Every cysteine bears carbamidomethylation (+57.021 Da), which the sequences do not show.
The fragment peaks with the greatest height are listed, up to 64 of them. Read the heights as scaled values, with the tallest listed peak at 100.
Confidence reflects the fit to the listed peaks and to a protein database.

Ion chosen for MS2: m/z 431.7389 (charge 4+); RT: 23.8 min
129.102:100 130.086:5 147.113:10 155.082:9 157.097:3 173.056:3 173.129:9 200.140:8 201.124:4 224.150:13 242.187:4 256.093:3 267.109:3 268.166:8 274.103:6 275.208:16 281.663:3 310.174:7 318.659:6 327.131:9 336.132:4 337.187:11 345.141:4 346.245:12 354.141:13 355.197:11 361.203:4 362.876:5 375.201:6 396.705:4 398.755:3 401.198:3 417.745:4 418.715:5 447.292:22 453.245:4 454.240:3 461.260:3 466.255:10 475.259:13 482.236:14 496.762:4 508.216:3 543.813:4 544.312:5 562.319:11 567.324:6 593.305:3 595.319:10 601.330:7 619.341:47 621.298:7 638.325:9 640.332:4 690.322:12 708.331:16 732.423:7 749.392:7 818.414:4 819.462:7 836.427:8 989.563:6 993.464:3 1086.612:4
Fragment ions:
129.102 a1
130.086 y1-NH3
147.113 y1
155.082 int PG
157.097 b1
173.056 int GD
173.129 int LS-CO
200.140 int AK
201.124 int LS
224.150 y4^2+
256.093 int GDT-H2O
267.109 int EH
268.166 b2-NH3
274.103 int GDT
275.208 y2
281.663 y5^2+
310.174 y6^2+
336.132 int SEH-H2O
345.141 int GDTA
346.245 y3
354.141 int SEH
355.197 b3-NH3
362.876 y11^3+
396.705 b7^2+
447.292 y4
453.245 b8^2+
482.236 int KSEH
496.762 b9^2+
543.813 y11^2+
544.312 y5-H2O
562.319 y5
601.330 y6-H2O
619.341 y6
621.298 b5-NH3
638.325 b5
732.423 y7
819.462 y8
989.563 y10
1086.612 y11
Top hit: (carb)-IKSEHPGLSIGDTAKK
Assignment confidence: very strong
Modified residues: carbamylation on the N-terminus
Formula: C74H126N22O25
Calculated mass: 1722.9264 Da
Precursor error: +0.0 ppm
Cleavages seen: 12 of 15
Source protein: High mobility group protein B2 (HMGB2, P26583)
Location: 113-128
Measured neutral mass: 1722.926 Da
Order not shown by the fragments: K2-H5

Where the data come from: The biological source of the sample is Homo sapiens. The sample: clinical group: histologically normal; time: adult; material: natural killer cells; extract: basic reversed-phase peptide fractionation; method: basic reversed-phase fractionation, LTQ Orbitrap Elite; fraction: 27. Enzyme: trypsin. Fragmentation mode: HCD.